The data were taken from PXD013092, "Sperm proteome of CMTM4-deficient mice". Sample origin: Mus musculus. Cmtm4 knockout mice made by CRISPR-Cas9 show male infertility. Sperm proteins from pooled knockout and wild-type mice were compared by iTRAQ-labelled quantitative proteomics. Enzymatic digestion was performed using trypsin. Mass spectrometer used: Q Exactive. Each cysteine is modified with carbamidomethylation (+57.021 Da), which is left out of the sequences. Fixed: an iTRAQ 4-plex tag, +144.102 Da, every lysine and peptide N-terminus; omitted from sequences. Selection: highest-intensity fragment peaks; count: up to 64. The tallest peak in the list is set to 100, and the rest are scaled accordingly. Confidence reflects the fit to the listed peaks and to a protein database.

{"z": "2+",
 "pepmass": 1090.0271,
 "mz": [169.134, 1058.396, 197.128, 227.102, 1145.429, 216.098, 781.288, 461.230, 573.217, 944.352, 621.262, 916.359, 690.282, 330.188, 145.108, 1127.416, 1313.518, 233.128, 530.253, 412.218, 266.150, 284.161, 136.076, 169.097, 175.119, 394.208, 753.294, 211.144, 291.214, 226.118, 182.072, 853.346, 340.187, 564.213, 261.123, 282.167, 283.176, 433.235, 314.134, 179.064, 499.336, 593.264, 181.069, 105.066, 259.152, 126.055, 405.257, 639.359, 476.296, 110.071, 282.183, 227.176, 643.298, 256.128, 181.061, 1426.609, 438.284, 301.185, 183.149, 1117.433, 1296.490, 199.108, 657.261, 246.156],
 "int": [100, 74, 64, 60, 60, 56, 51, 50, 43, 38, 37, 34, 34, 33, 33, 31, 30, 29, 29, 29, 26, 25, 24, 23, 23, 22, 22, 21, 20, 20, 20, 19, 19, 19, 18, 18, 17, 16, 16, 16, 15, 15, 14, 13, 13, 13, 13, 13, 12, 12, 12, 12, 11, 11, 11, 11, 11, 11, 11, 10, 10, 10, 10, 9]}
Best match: NAMCCYNSPAIILPVSQP
Confidence in the match: 99%
Formula: C91[13C]3H151N24[15N]O28S3 | Calculated mass: 2178.0394 Da | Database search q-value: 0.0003 | Protein's organism: Mus musculus
Ions assigned: immonium Y = 136.076, whole tag = 145.108, y2-H2O = 226.118, y2-NH3 = 227.102, int. SPA = 256.128, b1 = 259.152, int. PVS-H2O = 266.150, int. PAI = 282.183, int. PVS = 284.161, y3-NH3 = 314.134, b2 = 330.188, y4-H2O = 412.218, a3 = 433.235, b3 = 461.230, a4 = 593.264, b4 = 621.262, a5 = 753.294, b5 = 781.288, a6 = 916.359, b6 = 944.352, b7 = 1058.396, a8 = 1117.433, b8-H2O = 1127.416, b8 = 1145.429, b10-NH3 = 1296.490, b10 = 1313.518, b11 = 1426.609